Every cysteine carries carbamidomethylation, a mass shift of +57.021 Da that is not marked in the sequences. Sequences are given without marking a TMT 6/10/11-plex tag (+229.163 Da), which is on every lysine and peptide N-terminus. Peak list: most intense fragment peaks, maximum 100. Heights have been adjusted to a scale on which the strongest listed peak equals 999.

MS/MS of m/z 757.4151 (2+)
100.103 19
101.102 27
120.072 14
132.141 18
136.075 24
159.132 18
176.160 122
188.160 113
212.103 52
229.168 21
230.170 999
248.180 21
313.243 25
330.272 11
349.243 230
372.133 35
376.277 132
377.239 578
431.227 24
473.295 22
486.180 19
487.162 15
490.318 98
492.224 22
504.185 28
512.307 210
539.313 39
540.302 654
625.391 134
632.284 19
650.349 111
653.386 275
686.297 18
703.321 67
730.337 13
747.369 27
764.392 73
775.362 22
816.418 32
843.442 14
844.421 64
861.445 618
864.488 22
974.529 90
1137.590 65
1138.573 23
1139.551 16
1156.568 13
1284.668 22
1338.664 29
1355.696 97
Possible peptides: {"FYLPNCNK": 0.99}
Mods: only the fixed ones; Chemical formula: C64[13C]8H110N14[15N]2O17S; Mass error: -0.5 ppm; Matched intensity: 84%; Bond coverage: 7 of 7; Protein: Insulin-like growth factor-binding protein 1 (IGFBP1, P08833); Organism: Homo sapiens; Neutral mass: 1512.816 Da; Stretches of unproven order: none
Peak labels:
y1 376.277
y2 490.318
y3 650.349
y4 764.392
y5 861.445
y5(2+) 431.227
y6 974.529
y7 1137.590
b1 377.239
b2 540.302
b3 653.386
b5 864.488
y2-NH3 473.295
y4-NH3 747.369
y5-NH3 844.421
a1 349.243
a2 512.307
a3 625.391
internal PN 212.103
internal PNC 372.133
internal PNCN 486.180
Imm-Y 136.075
cleaved tag 230.170

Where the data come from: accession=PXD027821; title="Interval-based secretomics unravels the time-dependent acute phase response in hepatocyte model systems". The material is from Homo sapiens. Conditions of this sample: material: secretome (cell culture supernatant). Proteolysis: trypsin. Analysis was carried out on Q Exactive.